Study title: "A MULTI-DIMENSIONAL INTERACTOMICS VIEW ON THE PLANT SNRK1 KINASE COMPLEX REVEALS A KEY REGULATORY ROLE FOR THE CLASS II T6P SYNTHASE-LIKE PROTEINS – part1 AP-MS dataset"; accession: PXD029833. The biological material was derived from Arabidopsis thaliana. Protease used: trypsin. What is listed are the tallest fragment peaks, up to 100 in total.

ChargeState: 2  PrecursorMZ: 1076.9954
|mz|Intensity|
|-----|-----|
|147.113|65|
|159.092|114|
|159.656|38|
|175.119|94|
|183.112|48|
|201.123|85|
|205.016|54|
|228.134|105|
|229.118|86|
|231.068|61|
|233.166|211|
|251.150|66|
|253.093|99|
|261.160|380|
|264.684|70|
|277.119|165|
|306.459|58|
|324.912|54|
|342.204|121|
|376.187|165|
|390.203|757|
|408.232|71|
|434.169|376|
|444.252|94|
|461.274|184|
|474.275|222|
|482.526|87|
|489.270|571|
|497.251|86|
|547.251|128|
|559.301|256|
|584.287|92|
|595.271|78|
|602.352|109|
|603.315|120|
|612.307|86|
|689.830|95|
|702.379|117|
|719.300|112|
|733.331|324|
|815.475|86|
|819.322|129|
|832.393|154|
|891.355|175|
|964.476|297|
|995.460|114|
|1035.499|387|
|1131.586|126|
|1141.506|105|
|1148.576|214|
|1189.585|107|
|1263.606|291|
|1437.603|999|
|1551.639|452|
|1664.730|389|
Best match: IFEVLNPDDDYVWIHDY (99%)
Elemental formula: C102H137N21O31 | Calculated monoisotopic mass: 2151.9789 Da | Mass error: -1.2 ppm | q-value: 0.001 | Measured neutral mass: 2151.976 Da
Fragment annotation:
159.09,immonium W
201.12,int. EV-CO
228.13,int. LN
229.12,int. EV
233.17,a2+
251.15,int. IH
253.09,int. HD
261.16,b2+
277.12,int. FE
342.20,int. EVL
376.19,int. FEV
390.20,b3+
434.17,y3+
461.27,a4+
489.27,b4+
547.25,y4+
602.35,b5+
719.30,y11++
733.33,y5+
832.39,y6+
995.46,y7+
1141.51,b10-NH3+
1437.60,y11+
1551.64,y12+
1664.73,y13+